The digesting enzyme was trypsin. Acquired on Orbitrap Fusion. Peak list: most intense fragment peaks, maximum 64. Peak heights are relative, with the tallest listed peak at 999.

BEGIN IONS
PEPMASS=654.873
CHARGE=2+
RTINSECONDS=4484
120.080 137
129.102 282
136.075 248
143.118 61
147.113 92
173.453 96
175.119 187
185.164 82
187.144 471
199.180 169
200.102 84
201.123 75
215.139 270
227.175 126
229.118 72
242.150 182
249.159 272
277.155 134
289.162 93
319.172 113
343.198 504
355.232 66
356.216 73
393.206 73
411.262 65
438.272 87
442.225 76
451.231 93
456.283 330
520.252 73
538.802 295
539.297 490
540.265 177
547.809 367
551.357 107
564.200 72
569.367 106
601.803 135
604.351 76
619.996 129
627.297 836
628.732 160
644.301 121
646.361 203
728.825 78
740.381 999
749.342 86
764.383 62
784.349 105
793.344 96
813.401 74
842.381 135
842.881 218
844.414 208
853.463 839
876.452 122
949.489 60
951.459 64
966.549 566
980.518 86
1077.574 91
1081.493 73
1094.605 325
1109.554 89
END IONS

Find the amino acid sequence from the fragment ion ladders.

Precursor m/z 654.873 at 2+ works out to 1307.731 Da neutral mass.

Here is the y series, read from the C-terminus and starting from water plus a proton (19.018):
y1 175.119: +156.101 = R
y2 289.162: +114.043 = N
y4 540.265: +251.103 = perhaps H + N (order unknown)
y5 627.297: +87.032 = S
y6 740.381: +113.084 = L/I
y7 853.463: +113.082 = L/I
y8 966.549: +113.086 = L/I
y9 1094.605: +128.056 = Q
MH+ - last y ion: 214.13 = perhaps L/I + T (order unknown)

Reading from the N-terminal end, the b series starts at a proton (1.007):
b2 215.139: +214.132 = perhaps L/I + T (order unknown)
b3 343.198: +128.059 = Q
b4 456.283: +113.085 = L/I
b5 569.367: +113.084 = L/I

So far the sequence reads <gap 214.132>QLLLS<gap 251.103>NR, with masses in place of the unread parts. L stands for leucine or isoleucine, which have the same mass.

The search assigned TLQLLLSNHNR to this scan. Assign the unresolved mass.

- TL: calculated 214.132, observed 214.132
- NH: calculated 251.102, observed 251.103
Total: 1307.731 Da calculated, 1307.731 Da from the precursor.

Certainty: confident
Identified fragments:
ion	m/z
y6	740.381
y7	853.463
y5	627.297
y8	966.549
b3	343.198
y9-NH3²⁺	539.297
a2	187.144
y9²⁺	547.809
b4	456.283
y9	1094.605
y9-H2O²⁺	538.802
b2	215.139
precursor-NH3²⁺	646.361
y1	175.119
int LQ	242.150
y4	540.265
int LL-CO	199.180
int LL	227.175
b5-H2O	551.357
b5	569.367
y2	289.162
y9-NH3	1077.574
b4-H2O	438.272
y10²⁺	604.351
int LS	201.123
int LQL	355.232